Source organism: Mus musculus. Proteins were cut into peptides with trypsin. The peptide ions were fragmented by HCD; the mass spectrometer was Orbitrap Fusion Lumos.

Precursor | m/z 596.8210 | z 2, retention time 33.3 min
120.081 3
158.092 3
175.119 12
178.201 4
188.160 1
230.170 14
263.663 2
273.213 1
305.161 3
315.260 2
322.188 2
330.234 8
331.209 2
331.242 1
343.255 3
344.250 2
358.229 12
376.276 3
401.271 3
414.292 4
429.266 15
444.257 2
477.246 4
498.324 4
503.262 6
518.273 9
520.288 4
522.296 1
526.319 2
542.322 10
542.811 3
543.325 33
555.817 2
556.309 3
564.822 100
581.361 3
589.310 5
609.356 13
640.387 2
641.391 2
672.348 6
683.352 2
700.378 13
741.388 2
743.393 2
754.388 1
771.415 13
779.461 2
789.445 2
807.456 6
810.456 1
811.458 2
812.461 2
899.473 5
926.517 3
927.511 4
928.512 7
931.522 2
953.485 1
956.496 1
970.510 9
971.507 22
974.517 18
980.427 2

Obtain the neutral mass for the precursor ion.
1191.627 Da, found by subtracting 1.00728 from the m/z and multiplying the difference by 2.

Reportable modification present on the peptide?
Yes. On the peptide: a TMT 6/10/11-plex tag on the N-terminus and oxidation on M4.

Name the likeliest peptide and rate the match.
(+229.16)-QAPM(+15.99)PTFR
Probability: 0.99
Could also be: none close

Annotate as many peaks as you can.
| m/z | ion |
|---|---|
| 175.119 | y1 |
| 322.188 | y2 |
| 520.288 | y4 |
| 358.229 | b1 |
| 429.266 | b2 |
| 526.319 | b3 |
| 158.092 | y1-NH3 |
| 305.161 | y2-NH3 |
| 503.262 | y4-NH3 |
| 700.378 | y6-CH4SO |
| 771.415 | y7-CH4SO |
| 609.356 | b4-CH4SO |
| 807.456 | b6-CH4SO |
| 330.234 | a1 |
| 401.271 | a2 |
| 498.324 | a3 |
| 564.822 | parent-CH4SO++ |
| 120.081 | Imm-F |
| 230.170 | tag ion |

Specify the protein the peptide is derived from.
Acyl-CoA 6-desaturase (Fads2, Q9Z0R9), residues 15 to 22.

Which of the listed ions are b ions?
b1, b2 and b3.